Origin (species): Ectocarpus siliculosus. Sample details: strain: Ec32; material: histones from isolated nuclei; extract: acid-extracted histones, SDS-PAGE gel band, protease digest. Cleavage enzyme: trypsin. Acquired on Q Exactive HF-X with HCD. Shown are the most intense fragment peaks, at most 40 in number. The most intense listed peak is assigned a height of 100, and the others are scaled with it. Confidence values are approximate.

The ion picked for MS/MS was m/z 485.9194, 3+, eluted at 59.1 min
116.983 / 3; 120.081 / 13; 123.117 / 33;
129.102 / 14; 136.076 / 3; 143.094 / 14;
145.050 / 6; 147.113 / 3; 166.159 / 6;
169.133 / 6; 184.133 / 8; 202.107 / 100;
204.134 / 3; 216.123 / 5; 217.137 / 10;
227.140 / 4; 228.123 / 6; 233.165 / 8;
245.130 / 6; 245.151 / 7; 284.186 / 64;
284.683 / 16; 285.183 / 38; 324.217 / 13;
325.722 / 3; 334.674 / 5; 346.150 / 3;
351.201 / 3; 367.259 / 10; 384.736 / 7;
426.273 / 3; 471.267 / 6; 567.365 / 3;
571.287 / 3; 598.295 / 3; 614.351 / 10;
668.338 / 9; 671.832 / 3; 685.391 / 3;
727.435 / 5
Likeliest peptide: LFDKFHPGYFGK (0.90)
Mods: none
Molecular formula: C73H98N16O16
Intensity explained: 15%
Bond coverage: 7 of 11
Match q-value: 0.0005
Specificity: one end was not made by the enzyme
Matched peaks:
* 147.113 = y1 +K
* 204.134 = y2 +G
* 351.201 = y3 +F
* 571.287 = y5 +GY
* 668.338 = y6 +P
* 334.674 = y6^2
* 598.295 = y10^2
* 671.832 = y11^2 +F
* 129.102 = y1-H2O
* 233.165 = a2
* 120.081 = imm F
* 136.076 = imm Y